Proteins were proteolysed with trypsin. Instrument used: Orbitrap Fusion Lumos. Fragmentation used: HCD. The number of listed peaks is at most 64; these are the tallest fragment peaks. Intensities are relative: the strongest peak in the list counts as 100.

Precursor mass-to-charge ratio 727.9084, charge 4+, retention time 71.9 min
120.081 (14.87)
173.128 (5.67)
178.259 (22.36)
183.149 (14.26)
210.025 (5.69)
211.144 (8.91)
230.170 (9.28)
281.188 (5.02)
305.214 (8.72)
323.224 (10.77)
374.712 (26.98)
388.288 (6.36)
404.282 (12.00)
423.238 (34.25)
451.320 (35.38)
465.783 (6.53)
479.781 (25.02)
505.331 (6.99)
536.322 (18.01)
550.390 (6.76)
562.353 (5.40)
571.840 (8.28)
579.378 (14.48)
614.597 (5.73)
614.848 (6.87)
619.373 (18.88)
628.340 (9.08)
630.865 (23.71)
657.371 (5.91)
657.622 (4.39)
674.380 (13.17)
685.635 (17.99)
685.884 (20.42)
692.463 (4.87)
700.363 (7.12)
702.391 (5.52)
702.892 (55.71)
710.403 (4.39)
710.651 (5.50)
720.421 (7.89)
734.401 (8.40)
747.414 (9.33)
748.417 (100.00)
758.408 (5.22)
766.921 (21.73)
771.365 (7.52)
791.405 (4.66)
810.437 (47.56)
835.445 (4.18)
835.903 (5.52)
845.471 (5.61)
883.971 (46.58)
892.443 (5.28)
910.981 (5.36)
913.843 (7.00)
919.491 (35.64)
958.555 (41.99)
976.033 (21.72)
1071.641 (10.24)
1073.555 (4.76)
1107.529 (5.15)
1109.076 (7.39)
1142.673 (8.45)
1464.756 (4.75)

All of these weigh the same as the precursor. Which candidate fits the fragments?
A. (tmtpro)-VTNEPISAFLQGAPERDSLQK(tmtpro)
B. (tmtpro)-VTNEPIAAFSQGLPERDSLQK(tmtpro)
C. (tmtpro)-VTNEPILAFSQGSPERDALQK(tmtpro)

(C)

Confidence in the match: confident
Fragment assignments: 748.417 is b4 | 702.892 is y10²⁺ | 810.437 is y12²⁺ | 883.971 is y13²⁺ | 958.555 is b6 | 919.491 is y14²⁺ | 451.320 is y1 | 630.865 is y8²⁺ | 766.921 is y11²⁺ | 976.033 is y15²⁺ | 619.373 is b3 | 120.081 is imm. F | 579.378 is y2 | 183.149 is int PI-CO | 674.380 is y9²⁺ | 404.282 is b1 | 1071.641 is b7 | 211.144 is int PI | 305.214 is tag ion | 1142.673 is b8 | 720.421 is a4 | 1109.076 is b18²⁺ | 505.331 is b2 | 845.471 is b5 | 562.353 is y2-NH3 | 910.981 is y14-NH3²⁺ | 758.408 is y11-NH3²⁺ | 692.463 is y3 | 1073.555 is b17²⁺